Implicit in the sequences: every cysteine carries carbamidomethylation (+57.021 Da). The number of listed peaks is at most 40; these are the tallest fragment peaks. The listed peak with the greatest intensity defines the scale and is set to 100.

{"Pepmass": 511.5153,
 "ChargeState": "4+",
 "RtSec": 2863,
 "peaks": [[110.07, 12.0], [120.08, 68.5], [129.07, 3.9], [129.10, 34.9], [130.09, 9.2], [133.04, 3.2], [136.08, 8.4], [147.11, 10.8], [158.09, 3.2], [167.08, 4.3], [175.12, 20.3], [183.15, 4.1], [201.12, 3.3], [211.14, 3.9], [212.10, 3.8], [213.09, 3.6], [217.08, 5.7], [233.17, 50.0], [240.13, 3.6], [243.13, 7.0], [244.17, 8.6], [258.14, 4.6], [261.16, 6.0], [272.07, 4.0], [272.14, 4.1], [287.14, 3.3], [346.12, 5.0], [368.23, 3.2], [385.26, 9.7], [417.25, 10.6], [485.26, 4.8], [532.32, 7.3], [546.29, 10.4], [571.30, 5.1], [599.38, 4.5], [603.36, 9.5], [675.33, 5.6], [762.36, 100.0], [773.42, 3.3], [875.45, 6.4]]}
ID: GRRDPPAADSTTSQAFPLR [highly likely]
Mods: none
Precursor mass error: +1.3 ppm
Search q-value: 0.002
Measured neutral mass: 2042.032 Da
Fragment ions:
120.08 imm F
158.09 y1-NH3
175.12 y1
240.13 internal PAA
243.13 b4(2+)
287.14 internal SQA
368.23 y3-NH3
385.26 y3
485.26 b4
532.32 y4
603.36 y5

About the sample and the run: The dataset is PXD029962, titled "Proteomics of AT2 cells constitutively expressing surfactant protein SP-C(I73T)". Organism(s): Mus musculus. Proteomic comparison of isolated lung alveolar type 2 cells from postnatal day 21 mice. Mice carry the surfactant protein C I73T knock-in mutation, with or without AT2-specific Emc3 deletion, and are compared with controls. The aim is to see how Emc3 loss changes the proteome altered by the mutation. The sample: strain: C57BL/6J; material: isolated lung alveolar type 2 cells; genotype: wild type (WT/CreERT). Peptides were produced with trypsin as the protease. These are HCD spectra acquired on Q Exactive HF.